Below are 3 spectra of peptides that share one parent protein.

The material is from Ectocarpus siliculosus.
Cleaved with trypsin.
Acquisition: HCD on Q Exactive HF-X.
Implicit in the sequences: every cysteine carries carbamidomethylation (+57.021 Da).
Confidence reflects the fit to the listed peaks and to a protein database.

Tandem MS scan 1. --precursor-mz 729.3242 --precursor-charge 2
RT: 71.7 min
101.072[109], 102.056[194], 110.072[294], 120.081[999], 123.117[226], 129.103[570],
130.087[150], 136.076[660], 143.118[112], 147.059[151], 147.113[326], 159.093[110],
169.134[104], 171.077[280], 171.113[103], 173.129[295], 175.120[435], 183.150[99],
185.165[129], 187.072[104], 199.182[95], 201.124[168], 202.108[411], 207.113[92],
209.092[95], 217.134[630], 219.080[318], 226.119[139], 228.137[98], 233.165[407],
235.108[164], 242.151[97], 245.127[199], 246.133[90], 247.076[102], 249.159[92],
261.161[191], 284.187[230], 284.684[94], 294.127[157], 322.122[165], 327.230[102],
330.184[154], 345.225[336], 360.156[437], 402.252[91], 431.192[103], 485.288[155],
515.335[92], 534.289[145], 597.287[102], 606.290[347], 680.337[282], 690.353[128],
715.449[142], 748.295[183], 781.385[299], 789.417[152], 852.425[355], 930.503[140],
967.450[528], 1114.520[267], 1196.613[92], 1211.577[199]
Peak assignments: y1 175.12; y3 345.23; y6 680.34; y7 781.39; y8 852.43; y9 967.45; y10 1114.52; y11 1211.58; y11 2+ 606.29; b2 247.08; y11-H2O 2+ 597.29; a2 219.08; internal PFD 360.16; internal PFDA 431.19; Imm-F 120.08; Imm-Y 136.08
Best hit: DMPFDATGYDGIR
Probability correct: 99%
Lower-ranked matches: none

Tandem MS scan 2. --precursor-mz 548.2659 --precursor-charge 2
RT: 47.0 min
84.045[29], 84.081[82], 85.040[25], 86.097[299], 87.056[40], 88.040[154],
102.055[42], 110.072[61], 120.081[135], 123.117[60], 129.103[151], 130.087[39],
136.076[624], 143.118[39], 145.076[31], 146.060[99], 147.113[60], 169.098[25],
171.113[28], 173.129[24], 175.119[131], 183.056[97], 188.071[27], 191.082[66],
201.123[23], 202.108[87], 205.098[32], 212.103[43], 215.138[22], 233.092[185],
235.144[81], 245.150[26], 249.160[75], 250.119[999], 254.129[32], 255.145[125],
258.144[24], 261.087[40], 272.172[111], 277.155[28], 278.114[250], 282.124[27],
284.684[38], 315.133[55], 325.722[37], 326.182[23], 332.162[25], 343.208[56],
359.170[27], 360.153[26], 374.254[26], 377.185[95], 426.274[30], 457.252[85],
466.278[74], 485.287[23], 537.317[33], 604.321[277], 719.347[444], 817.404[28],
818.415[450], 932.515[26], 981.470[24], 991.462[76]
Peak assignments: y1 175.12; y2 272.17; y3 343.21; y4 457.25; y5 604.32; y6 719.35; y7 818.42; y8 981.47; b2 278.11; b3 377.19; y2-NH3 255.15; y3-NH3 326.18; b2-NH3 261.09; b3-H2O 359.17; b3-NH3 360.15; a1 87.06; a2 250.12; internal AP 169.10; Imm-D 88.04; Imm-F 120.08; Imm-Y 136.08
Best hit: NYVDFNAPR
Probability correct: 99%
Lower-ranked matches: none

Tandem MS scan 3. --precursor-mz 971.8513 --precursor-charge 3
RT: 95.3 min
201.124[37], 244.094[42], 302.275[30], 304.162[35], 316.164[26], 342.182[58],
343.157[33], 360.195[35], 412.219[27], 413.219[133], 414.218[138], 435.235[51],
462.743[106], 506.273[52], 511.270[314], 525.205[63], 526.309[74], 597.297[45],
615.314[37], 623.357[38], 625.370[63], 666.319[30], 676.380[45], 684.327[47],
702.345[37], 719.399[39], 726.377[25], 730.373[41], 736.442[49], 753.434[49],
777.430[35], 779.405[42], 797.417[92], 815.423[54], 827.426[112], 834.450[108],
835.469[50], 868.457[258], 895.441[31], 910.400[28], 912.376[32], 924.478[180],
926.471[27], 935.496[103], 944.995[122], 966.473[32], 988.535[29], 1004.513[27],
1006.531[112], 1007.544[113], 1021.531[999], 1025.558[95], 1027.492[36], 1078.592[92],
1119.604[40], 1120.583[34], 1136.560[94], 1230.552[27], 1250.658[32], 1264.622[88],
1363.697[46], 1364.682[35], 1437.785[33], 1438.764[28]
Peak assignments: y2 304.16; y6 730.37; y7 827.43; y7 2+ 414.22; y8 924.48; y8 2+ 462.74; y9 1021.53; y9 2+ 511.27; y10 1136.56; y11 1264.62; y12 1363.70; y17 2+ 945.00; b2 201.12; b8 615.31; b9 702.35; b10 815.42; b12 1025.56; b16 1437.79; y9-NH3 1004.51; b5-H2O 412.22; b8-H2O 597.30; b9-H2O 684.33; b10-H2O 797.42; b12-H2O 1007.54; internal QD 244.09; internal PFA 316.16; internal PPF 342.18; internal PPFA 413.22; internal PLPPFA 623.36; internal PPFAIV 625.37
Best hit: SLASAGGASLPLPPFAIVQDPPPPVTEER
Probability correct: 99%
Lower-ranked matches: none

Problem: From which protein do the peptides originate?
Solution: NADH:ubiquinone oxidoreductase complex I (Esi_0013_0187, D8LEE1).

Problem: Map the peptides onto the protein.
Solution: DMPFDATGYDGIR (289-301), NYVDFNAPR (356-364), SLASAGGASLPLPPFAIVQDPPPPVTEER (554-582).

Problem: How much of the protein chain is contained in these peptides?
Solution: They account for 51 of the protein's 603 residues (8%).